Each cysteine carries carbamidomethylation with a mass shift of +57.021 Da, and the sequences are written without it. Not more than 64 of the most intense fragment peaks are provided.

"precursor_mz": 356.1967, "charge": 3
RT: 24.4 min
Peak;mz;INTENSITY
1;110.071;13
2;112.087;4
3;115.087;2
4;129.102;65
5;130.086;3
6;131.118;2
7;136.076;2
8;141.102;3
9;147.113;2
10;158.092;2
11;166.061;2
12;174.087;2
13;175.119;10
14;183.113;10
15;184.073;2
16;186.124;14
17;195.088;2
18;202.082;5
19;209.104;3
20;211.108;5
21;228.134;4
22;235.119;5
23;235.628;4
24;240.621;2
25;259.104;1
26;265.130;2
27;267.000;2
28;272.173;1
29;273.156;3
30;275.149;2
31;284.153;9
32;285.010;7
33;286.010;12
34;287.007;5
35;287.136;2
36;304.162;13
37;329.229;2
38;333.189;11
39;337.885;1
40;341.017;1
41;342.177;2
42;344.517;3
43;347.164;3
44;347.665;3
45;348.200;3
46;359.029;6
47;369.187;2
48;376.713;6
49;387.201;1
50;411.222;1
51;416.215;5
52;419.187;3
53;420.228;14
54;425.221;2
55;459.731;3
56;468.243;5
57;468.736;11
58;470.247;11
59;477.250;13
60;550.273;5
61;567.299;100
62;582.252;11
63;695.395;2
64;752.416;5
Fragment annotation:
mz,ion
110.071,Imm-H
112.087,Imm-R-NH3
158.092,y1-NH3
174.087,internal NS-CO
175.119,y1
184.073,internal NS-H2O
186.124,internal GK
195.088,internal HG
202.082,internal NS
211.108,b2-NH3
228.134,b2
235.119,internal PH
235.628,y4++
259.104,internal NSG
273.156,internal SGK
275.149,y5-H2O++
284.153,y5++
333.189,y3
348.200,y6++
376.713,y7++
387.201,internal NSGK
411.222,y8-H2O++
420.228,y8++
468.243,y9-H2O++
468.736,y9-NH3++
470.247,y4
477.250,y9++
550.273,y5-NH3
567.299,y5
695.395,y6
752.416,y7
Leading candidate: LNSGKPHGTR
Chance of being right: 99%
Other possibilities: none
Chemical formula: C44H75N17O14 | Theoretical neutral mass: 1065.5679 Da | Mass error: +0.3 ppm | Backbone bonds with an ion: 8 of 9 | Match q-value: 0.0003 | Order not shown by the fragments: G8-T9

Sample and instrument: Peptides were produced with trypsin as the protease. Measured on Orbitrap Exploris 480 (HCD).